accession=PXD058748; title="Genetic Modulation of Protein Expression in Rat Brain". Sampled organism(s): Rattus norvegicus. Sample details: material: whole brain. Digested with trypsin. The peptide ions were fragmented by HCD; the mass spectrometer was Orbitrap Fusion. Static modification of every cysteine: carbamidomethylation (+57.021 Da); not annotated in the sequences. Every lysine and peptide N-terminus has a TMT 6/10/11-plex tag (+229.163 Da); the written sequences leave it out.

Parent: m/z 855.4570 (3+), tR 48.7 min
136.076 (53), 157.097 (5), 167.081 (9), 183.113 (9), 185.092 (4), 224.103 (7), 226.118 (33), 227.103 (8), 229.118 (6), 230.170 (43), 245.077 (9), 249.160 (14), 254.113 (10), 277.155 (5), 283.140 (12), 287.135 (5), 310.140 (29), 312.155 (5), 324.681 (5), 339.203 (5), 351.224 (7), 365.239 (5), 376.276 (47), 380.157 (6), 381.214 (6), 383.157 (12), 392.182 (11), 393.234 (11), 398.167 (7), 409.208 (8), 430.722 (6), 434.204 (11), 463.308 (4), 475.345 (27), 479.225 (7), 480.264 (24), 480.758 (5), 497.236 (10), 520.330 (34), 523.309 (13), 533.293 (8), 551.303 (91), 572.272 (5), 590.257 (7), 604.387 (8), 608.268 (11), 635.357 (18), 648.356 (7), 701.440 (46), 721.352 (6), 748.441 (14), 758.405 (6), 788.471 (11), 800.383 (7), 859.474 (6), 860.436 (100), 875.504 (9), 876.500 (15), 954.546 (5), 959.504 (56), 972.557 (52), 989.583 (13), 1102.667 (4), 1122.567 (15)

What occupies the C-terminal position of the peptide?
The residue is lysine (K).

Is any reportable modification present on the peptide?
No, nothing to report.

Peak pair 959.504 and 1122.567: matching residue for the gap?
Spacing 163.063 -> tyrosine (Y), residue mass 163.063.

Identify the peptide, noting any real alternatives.
YSAPPDVYLDEIPSSPEVK (0.99)

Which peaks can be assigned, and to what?
y1+ +K at 376.28; y2+ +V at 475.35; y3+ +E at 604.39; y4+ +P at 701.44; y4++ at 351.22; y5+ +S at 788.47; y6+ +S at 875.50; y7+ +P at 972.56; b1+ +Y at 393.23; b2+ +S at 480.26; b3+ +A at 551.30; b4+ +P at 648.36; b6+ +PD at 860.44; b7+ +V at 959.50; b8+ +Y at 1122.57; y7-H2O+ at 954.55; b3-H2O+ at 533.29; a1+ at 365.24; a3+ at 523.31; internal PS-CO at 157.10; internal PS-H2O at 167.08; internal PS at 185.09; internal PE at 227.10; internal LD at 229.12; internal DE at 245.08; internal YL-CO at 249.16; internal YL at 277.16; internal PPD at 310.14; internal PDV at 312.16; internal YLD at 392.18; internal PPDV at 409.21; internal PPDVY at 572.27; imm. Y at 136.08; intact tag at 230.17

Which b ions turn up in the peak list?
b1, b2, b3, b4, b6, b7 and b8.

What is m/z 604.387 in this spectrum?
m/z 604.387 is identified as y3+, representing the last 3 residues (EVK), charge 1+.

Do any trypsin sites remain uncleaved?
The peptide contains none.